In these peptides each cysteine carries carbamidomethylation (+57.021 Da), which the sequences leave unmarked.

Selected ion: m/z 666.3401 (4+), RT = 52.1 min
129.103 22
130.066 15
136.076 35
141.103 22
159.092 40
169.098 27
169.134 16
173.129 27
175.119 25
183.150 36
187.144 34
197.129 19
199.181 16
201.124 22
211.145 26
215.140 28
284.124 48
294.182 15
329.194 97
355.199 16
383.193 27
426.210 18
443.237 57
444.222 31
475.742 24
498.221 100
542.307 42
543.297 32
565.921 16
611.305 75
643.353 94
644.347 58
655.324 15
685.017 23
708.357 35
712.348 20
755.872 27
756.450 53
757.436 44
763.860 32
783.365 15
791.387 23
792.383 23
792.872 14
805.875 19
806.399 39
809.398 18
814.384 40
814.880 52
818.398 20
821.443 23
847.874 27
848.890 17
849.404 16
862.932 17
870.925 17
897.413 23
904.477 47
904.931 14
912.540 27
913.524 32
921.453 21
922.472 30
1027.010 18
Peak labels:
498.221,int(PADVD)
329.194,y3
643.353,y6
611.305,b6
443.237,y4
814.880,y16^2+ isotope
284.124,int(PAD)
904.477,b9-H2O
542.307,y5
814.384,y16^2+
183.150,a2
708.357,b7
187.144,int(LT-CO)
763.860,y15^2+
215.140,int(LT)
173.129,int(SL-CO)
169.098,int(PA)
383.193,int(PADV)
211.145,b2
175.119,y1
821.443,b8
141.103,int(PA-CO)
201.124,int(SL)
921.453,y18^2+
197.129,int(LT-H2O)
805.875,y16-NH3^2+
426.210,y4-NH3
870.925,y17^2+
Candidate: IPADVDPLTITSSLSSDGVLTVNGPR and a potassium ion in place of a proton (+37.956 Da), position not fixed by the fragments, 0.90

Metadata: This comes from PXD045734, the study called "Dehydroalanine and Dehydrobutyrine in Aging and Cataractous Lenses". Sample from Homo sapiens. Lens regions homogenized and split into water-soluble, urea-soluble and urea-insoluble fractions; reduced, alkylated, trypsin-digested, STAGE-tip cleaned; nanoLC C18 90-min gradient, Q Exactive Plus, data-dependent HCD MS/MS. The sample: material: lens fiber cells; extract: urea-soluble fraction. Proteolysis was carried out with trypsin. The peptide ions were fragmented by HCD.